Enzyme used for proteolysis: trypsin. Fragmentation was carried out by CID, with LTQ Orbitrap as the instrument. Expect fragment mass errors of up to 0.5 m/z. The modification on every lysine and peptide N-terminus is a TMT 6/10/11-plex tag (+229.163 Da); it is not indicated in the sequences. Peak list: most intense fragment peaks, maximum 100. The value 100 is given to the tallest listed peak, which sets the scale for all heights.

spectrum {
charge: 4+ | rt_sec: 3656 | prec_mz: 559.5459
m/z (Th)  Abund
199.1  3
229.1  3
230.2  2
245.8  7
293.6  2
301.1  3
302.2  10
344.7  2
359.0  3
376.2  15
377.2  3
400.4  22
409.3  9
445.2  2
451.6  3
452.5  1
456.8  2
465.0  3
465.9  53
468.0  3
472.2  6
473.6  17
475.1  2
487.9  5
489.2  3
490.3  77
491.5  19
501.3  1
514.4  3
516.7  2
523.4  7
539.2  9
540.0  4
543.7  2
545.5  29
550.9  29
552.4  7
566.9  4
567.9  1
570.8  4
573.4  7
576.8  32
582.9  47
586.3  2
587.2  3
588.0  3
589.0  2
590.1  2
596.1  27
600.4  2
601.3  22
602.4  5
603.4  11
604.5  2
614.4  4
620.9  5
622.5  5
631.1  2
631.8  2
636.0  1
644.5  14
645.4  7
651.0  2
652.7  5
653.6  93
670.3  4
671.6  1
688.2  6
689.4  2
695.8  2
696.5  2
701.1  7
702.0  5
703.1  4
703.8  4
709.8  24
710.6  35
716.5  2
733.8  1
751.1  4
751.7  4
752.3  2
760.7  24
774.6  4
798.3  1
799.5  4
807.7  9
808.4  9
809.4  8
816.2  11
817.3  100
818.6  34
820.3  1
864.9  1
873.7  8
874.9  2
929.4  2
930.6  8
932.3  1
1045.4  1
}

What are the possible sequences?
{"EIESEIDSEEELINK": 0.99}

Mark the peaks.
y1 376.2, y2 490.3, y3 603.4, y3^2 302.2, y7^2 552.4, y8^2 596.1, y9^2 653.6, y10^2 709.8, b3 601.3, b5^2 409.3, b6^2 465.9, b10^2 695.8, b11^2 760.7, y3-NH3 586.3, y9-H2O^2 644.5, b4-H2O 670.3, a3 573.4, b12^2 or b5 817.3, y1 13C 377.2, y2 13C 491.5, b3 13C 602.4, y3 13C 604.5

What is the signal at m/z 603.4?
m/z 603.4 is due to y3, that is, the last 3 residues (INK), charge 1+.

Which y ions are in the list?
y1, y2, y3, y7, y8, y9 and y10.